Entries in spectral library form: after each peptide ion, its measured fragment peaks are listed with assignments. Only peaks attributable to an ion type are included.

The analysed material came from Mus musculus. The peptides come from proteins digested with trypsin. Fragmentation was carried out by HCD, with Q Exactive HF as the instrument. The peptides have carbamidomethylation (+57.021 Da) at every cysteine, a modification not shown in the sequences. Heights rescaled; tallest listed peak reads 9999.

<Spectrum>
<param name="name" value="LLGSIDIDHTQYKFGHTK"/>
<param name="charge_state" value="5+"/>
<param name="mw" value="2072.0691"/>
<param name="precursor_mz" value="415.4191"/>
<m_z>120.08 129.10 130.09 136.08 147.11 199.18 227.17 248.16 359.20 442.24 530.59 530.93 614.81 623.82 672.32 681.33 737.87 786.38 795.39 1109.57</m_z>
<abundance>9862 9999 2461 5444 4354 5931 2041 1488 1859 1271 1786 1981 1127 1550 1179 2177 976 1210 3004 987</abundance>
<annotation>"immonium F" "y1-H2O" "y1-NH3" "immonium Y" "y1" "a2" "b2" "y2" "y6²⁺" "y4" "y13³⁺" "y13³⁺+i" "y10-H2O²⁺" "y10²⁺" "y11-H2O²⁺" "y11²⁺" "y12²⁺" "y13-H2O²⁺" "y13²⁺" "y9"</annotation>
</Spectrum>
Confidence: 99%

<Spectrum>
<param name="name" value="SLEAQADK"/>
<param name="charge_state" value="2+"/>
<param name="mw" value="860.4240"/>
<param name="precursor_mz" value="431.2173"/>
<m_z>129.10 130.09 147.11 173.13 200.10 201.12 215.14 243.13 244.13 262.14 311.13 315.13 329.14 333.18 400.18 422.70 443.22 444.21 461.23 532.27 643.30 661.31</m_z>
<abundance>1490 975 1919 9999 547 1493 266 166 137 829 682 283 403 1140 154 171 278 454 387 1366 696 2700</abundance>
<annotation>"y1-H2O" "y1-NH3" "y1" "a2" "int AQ" "b2" "int LE-CO" "int LE" "y2-H2O" "y2" "int EAQ-H2O" "int QAD" "int EAQ" "y3" "int EAQA" "parent-NH3²⁺" "y4-H2O" "y4-NH3" "y4" "y5" "y6-H2O" "y6"</annotation>
</Spectrum>
Confidence: 99%

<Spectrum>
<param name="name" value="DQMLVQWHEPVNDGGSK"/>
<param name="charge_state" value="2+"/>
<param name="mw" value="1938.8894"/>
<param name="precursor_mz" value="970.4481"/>
<m_z>129.10 147.11 234.14 244.09 291.16 348.19 375.13 463.21 488.21 577.25 587.28 668.80 715.35 726.84 755.36 773.38 783.39 901.42 902.42 1038.48 1039.48 1167.52 1225.56 1335.60 1336.59 1353.60 1452.68</m_z>
<abundance>1803 1337 853 9999 977 5390 8437 3691 4414 2708 1923 753 776 765 1127 7864 994 987 2716 1254 4732 2488 2948 844 1811 1934 1613</abundance>
<annotation>"y1-H2O" "y1" "y2" "b2" "y3" "y4" "b3" "y5" "b4" "y6" "b5" "y12-NH3²⁺" "b6" "y13²⁺" "y8-H2O" "y8" "y14²⁺" "b7" "y9" "b8" "y10" "b9" "y11" "y12-H2O" "y12-NH3" "y12" "y13"</annotation>
</Spectrum>
Confidence: 99%